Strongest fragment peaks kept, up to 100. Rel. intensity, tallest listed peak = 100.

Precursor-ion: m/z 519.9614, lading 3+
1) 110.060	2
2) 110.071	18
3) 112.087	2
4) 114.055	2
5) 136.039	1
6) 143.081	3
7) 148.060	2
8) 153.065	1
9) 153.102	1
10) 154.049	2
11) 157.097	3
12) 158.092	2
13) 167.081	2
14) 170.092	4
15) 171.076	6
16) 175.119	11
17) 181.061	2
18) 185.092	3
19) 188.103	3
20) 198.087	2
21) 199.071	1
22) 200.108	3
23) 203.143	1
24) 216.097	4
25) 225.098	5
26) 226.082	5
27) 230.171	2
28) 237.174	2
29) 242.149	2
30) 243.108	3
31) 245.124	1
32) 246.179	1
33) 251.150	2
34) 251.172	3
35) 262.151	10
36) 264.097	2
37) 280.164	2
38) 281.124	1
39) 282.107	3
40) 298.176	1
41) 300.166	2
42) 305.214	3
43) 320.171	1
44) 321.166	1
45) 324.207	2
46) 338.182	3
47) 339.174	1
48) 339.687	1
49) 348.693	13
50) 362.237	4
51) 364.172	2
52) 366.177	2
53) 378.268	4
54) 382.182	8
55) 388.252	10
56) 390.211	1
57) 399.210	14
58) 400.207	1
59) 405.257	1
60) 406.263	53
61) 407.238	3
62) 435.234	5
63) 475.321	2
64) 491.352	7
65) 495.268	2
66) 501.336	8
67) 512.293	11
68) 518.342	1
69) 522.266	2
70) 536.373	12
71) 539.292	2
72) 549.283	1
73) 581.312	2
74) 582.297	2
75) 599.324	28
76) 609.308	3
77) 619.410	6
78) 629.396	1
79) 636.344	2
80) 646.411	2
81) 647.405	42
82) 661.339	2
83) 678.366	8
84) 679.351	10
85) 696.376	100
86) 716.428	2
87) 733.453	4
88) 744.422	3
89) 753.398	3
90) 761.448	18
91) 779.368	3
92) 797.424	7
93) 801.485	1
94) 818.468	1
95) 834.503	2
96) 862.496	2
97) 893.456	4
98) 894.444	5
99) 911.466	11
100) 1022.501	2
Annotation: {"175.119": "y1 +R", "262.151": "y2 +S", "399.210": "y3 +H", "200.108": "y3(2+)", "512.293": "y4 +L", "599.324": "y5 +S", "300.166": "y5(2+)", "696.376": "y6 +P", "348.693": "y6(2+)", "797.424": "y7 +T", "911.466": "y8 +N", "406.263": "b1 +(tmtpro)-T", "647.405": "b3 +LQ", "761.448": "b4 +N", "862.496": "b5 +T", "158.092": "y1-NH3", "245.124": "y2-NH3", "382.182": "y3-NH3", "495.268": "y4-NH3", "581.312": "y5-H2O", "582.297": "y5-NH3", "678.366": "y6-H2O", "679.351": "y6-NH3", "339.687": "y6-H2O(2+)", "390.211": "y7-H2O(2+)", "893.456": "y8-H2O", "894.444": "y8-NH3", "1022.501": "y9-NH3", "501.336": "b2-H2O", "629.396": "b3-H2O", "744.422": "b4-NH3", "378.268": "a1", "491.352": "a2", "619.410": "a3", "733.453": "a4", "834.503": "a5", "157.097": "int PS-CO", "167.081": "int PS-H2O", "185.092": "int PS", "188.103": "int NT-CO", "198.087": "int NT-H2O", "216.097": "int NT", "225.098": "int HS", "242.149": "int LQ", "243.108": "int QN", "251.150": "int LH", "280.164": "int PSL-H2O", "298.176": "int PSL", "320.171": "int SLH-H2O", "338.182": "int SLH", "435.234": "int PSLH", "522.266": "int PSLHS", "110.071": "Imm-H", "112.087": "Imm-R-NH3", "305.214": "cleaved tag"}
Peptide call: (tmtpro)-TLQNTPSLHSR
Est. probability: 99%
PTMs: a TMTpro tag on the N-terminus | Error: +1.8 ppm | Backbone bonds with an ion: 9 of 10 | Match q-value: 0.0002 | Protein: Peroxisomal membrane protein PEX16 (PEX16, Q9Y5Y5) | Species: Homo sapiens | Measured neutral mass: 1556.862 Da | Order not fixed by the main ion series: L2-Q3

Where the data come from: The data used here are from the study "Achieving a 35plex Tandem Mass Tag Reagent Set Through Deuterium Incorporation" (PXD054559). The specimen is from Homo sapiens. Sample conditions: material: cells. Protein digestion was performed with trypsin. The method of fragmentation was HCD.